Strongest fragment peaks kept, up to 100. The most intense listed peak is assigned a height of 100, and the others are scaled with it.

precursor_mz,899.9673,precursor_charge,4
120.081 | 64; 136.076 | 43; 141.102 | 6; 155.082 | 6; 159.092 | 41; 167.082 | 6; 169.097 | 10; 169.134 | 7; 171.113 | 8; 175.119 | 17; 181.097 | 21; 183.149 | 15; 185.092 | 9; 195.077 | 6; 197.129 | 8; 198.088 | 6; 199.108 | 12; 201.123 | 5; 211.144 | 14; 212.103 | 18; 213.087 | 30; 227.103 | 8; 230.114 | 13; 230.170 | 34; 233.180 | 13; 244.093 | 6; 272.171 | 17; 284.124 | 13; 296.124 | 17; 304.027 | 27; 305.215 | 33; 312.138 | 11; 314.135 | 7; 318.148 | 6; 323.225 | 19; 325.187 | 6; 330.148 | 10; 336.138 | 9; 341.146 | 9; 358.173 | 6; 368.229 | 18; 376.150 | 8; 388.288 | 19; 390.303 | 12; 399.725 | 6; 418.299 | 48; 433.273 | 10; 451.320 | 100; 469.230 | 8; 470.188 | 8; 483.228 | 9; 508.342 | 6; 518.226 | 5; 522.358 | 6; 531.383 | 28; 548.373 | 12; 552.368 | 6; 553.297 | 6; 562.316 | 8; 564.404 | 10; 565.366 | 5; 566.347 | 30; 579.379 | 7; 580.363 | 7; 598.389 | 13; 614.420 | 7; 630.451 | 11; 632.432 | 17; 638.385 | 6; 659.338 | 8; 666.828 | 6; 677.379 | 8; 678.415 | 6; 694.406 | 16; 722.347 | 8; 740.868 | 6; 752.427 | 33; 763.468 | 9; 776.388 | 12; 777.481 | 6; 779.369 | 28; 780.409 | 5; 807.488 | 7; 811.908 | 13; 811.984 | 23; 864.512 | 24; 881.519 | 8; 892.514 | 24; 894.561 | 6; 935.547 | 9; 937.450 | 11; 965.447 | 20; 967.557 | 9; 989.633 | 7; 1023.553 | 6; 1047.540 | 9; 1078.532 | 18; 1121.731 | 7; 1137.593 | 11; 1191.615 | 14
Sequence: [TMTpro]-LLTMEM[Oxidation]NPDYAAITQQM[Oxidation]LNFAGLQDK[TMTpro]
Chance of being right: 85%
Modifications: a TMTpro tag on the N-terminus, oxidation on M6, oxidation on M17 and a TMTpro tag on K26
Elemental formula: C145[13C]14H256N34[15N]4O49S3
Calculated monoisotopic mass: 3595.8222 Da
Share of listed intensity explained: 35%
Protein match: Catechol O-methyltransferase (Comt, P22734)
Fragment matches: 451.32 y1; 120.08 immonium F; 418.30 b1; 136.08 immonium Y; 305.22 cleaved tag; 566.35 y2; 531.38 b2; 892.51 b5; 864.51 y5; 632.43 b3; 694.41 y3; 390.30 a1; 763.47 b4; 935.55 y6; 677.38 y3-NH3; 376.15 internal PDY; 807.49 y4; 614.42 b3-H2O; 358.17 internal TQQ; 518.23 internal PDYAA

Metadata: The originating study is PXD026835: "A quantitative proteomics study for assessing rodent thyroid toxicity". The sample derives from Rattus norvegicus. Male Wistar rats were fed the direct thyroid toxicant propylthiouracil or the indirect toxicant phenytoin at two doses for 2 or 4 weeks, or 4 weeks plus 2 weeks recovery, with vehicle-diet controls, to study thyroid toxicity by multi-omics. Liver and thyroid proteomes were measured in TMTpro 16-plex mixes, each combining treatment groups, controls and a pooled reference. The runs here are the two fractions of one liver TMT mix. Conditions of this sample: strain: Wistar (RjHan:WI), male; material: liver; fraction: 2. Digestion enzyme: trypsin. Instrument used: Q Exactive HF. Fragmentation used: HCD.